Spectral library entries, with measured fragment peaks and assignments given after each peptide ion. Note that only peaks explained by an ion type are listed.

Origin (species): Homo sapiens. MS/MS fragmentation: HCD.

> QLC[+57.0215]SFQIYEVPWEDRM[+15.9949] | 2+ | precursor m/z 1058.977
<pre>
101.0715 (rel. 4) "a1"
120.0812 (rel. 10) "immonium F"
133.0432 (rel. 14) "immonium C(cam)"
136.0759 (rel. 4) "immonium Y"
197.1288 (rel. 9) "internal VP"
214.1553 (rel. 16) "a2"
224.1395 (rel. 7) "b2-H2O"
225.1240 (rel. 4) "b2-NH3"
242.1503 (rel. 13) "b2"
248.0701 (rel. 4) "internal C[+57.0215]S"
258.1566 (rel. 7) "y2-CH4SO"
276.1348 (rel. 14) "internal FQ"
322.1549 (rel. 12) "y2"
363.1666 (rel. 20) "internal SFQ"
373.1841 (rel. 4) "y3-CH4SO"
377.1283 (rel. 5) "internal C[+57.0215]SF-H2O"
384.1702 (rel. 5) "b3-H2O"
385.1544 (rel. 19) "b3-NH3"
395.1388 (rel. 4) "internal C[+57.0215]SF"
402.1810 (rel. 13) "b3"
437.1818 (rel. 9) "y3"
471.2019 (rel. 4) "b4-H2O"
472.1852 (rel. 10) "b4-NH3"
523.1979 (rel. 11) "internal C[+57.0215]SFQ"
566.2241 (rel. 6) "y4"
618.2712 (rel. 8) "b5-H2O"
619.2548 (rel. 10) "b5-NH3"
636.2818 (rel. 10) "b5"
746.3282 (rel. 10) "b6-H2O"
747.3151 (rel. 9) "b6-NH3"
764.3391 (rel. 8) "b6"
785.3575 (rel. 58) "y6-CH4SO"
831.3447 (rel. 5) "y6-H2O"
832.3306 (rel. 6) "y6-NH3"
849.3560 (rel. 100) "y6"
859.4131 (rel. 6) "b7-H2O"
860.3979 (rel. 14) "b7-NH3"
877.4257 (rel. 4) "b7"
884.4266 (rel. 15) "y7-CH4SO"
948.4244 (rel. 24) "y7"
1013.4694 (rel. 11) "y8-CH4SO"
1049.9697 (rel. 7) "parent-H2O 2+"
1050.4734 (rel. 11) "parent-NH3 2+"
1077.4677 (rel. 15) "y8"
1151.5137 (rel. 5) "b9-H2O"
1176.5328 (rel. 36) "y9-CH4SO"
1240.5310 (rel. 42) "y9"
1250.5929 (rel. 4) "b10-H2O"
1289.6176 (rel. 19) "y10-CH4SO"
1353.6160 (rel. 16) "y10"
1417.6765 (rel. 13) "y11-CH4SO"
1481.6732 (rel. 9) "y11"
1564.7407 (rel. 6) "y12-CH4SO"
1651.7765 (rel. 7) "y13-CH4SO"
1715.7722 (rel. 5) "y13"
1811.8147 (rel. 4) "y14-CH4SO"
</pre>
Estimated confidence: firm, 99%

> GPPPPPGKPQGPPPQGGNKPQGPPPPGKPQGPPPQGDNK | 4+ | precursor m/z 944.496
<pre>
127.0869 (rel. 94) "a2"
129.1026 (rel. 6) "y1-H2O"
155.0817 (rel. 100) "b2"
195.1132 (rel. 10) "internal PP"
226.1189 (rel. 6) "internal PQ"
252.1348 (rel. 35) "b3"
261.1562 (rel. 10) "y2"
283.1765 (rel. 5) "internal PGK"
349.1875 (rel. 17) "b4"
380.2297 (rel. 13) "internal PPGK"
477.2840 (rel. 10) "internal PPPGK"
567.7813 (rel. 15) "y11 2+"
574.3359 (rel. 9) "internal PPPPGK"
755.3691 (rel. 6) "y7"
805.9191 (rel. 5) "y16 2+"
852.4223 (rel. 14) "y8"
854.4448 (rel. 10) "y17 2+"
881.7123 (rel. 7) "y36 4+"
881.9622 (rel. 14) "y36 4+ iso1"
882.2131 (rel. 14) "y36 4+ iso2"
905.9749 (rel. 23) "y37 4+"
906.2255 (rel. 55) "y37 4+ iso1"
906.4757 (rel. 50) "y37 4+ iso2"
909.4424 (rel. 16) "y9"
922.4794 (rel. 5) "y28 3+"
953.5234 (rel. 5) "b10"
995.5107 (rel. 24) "y20 2+"
1006.0308 (rel. 7) "b21 2+"
1110.5784 (rel. 9) "y34 3+"
1134.5544 (rel. 27) "y11"
1142.9296 (rel. 45) "y35 3+"
1175.2814 (rel. 62) "y36 3+"
1207.6323 (rel. 50) "y37 3+"
1286.1588 (rel. 7) "y26 2+"
1321.2087 (rel. 7) "b28 2+"
1334.6874 (rel. 5) "y27 2+"
1513.7792 (rel. 5) "y15"
1524.2808 (rel. 8) "y31 2+"
</pre>
Estimated confidence: firm, 99%

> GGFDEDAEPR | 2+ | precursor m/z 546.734
<pre>
115.0503 (rel. 2) "b2"
120.0807 (rel. 100) "immonium F"
158.0918 (rel. 1) "y1-NH3"
175.1185 (rel. 7) "y1"
177.1019 (rel. 6) "internal GF-CO"
205.0968 (rel. 3) "internal GF"
217.0804 (rel. 2) "internal DE-CO"
234.1229 (rel. 1) "a3"
235.1077 (rel. 5) "internal FD-CO"
245.0759 (rel. 8) "internal DE"
254.1596 (rel. 1) "y2-H2O"
255.1444 (rel. 9) "y2-NH3"
262.1179 (rel. 12) "b3"
263.1017 (rel. 21) "internal FD"
272.1708 (rel. 71) "y2"
320.1231 (rel. 5) "internal GFD"
360.1023 (rel. 3) "internal DED"
377.1446 (rel. 10) "b4"
383.2028 (rel. 2) "y3-H2O"
392.1435 (rel. 2) "internal FDE"
401.2132 (rel. 11) "y3"
472.2502 (rel. 42) "y4"
478.1915 (rel. 2) "a5"
480.7058 (rel. 1) "y8-H2O 2+"
488.1760 (rel. 3) "b5-H2O"
489.7114 (rel. 3) "y8 2+"
506.1871 (rel. 2) "b5"
507.1716 (rel. 2) "internal FDED"
537.7261 (rel. 4) "parent-H2O 2+"
569.2651 (rel. 1) "y5-H2O"
570.2528 (rel. 1) "y5-NH3"
587.2768 (rel. 58) "y5"
603.2029 (rel. 2) "b6-H2O"
674.2365 (rel. 1) "b7-H2O"
692.2490 (rel. 1) "b7"
698.3083 (rel. 10) "y6-H2O"
716.3184 (rel. 58) "y6"
813.3323 (rel. 7) "y7-H2O"
831.3452 (rel. 95) "y7"
978.4161 (rel. 5) "y8"
</pre>
Estimated confidence: firm, 99%